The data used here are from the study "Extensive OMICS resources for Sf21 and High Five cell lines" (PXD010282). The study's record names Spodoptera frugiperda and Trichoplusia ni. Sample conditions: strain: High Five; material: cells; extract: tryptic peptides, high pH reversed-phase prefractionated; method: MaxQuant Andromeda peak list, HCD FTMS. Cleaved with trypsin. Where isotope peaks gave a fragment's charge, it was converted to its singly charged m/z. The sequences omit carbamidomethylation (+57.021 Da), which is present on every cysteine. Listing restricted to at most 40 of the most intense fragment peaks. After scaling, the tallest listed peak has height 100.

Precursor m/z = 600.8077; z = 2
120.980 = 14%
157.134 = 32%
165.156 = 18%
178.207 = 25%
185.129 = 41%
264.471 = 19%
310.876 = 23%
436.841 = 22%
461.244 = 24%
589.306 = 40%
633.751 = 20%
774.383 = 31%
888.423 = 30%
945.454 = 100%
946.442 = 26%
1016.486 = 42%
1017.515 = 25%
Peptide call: ALAGGGGGAGAGASAR
Confidence in the match: fairly high, 90%
Mods: none | Formula: C47H81N19O18 | Theoretical neutral mass: 1199.6007 Da | Precursor error: +0.1 ppm | Share of listed intensity explained: 64% | Backbone bonds with an ion: 6 of 15 | Organism: Trichoplusia ni
Assigned peaks: 157.134 a2, 185.129 b2, 461.244 y5, 589.306 y7, 774.383 y10, 888.423 y12, 945.454 y13, 1016.486 y14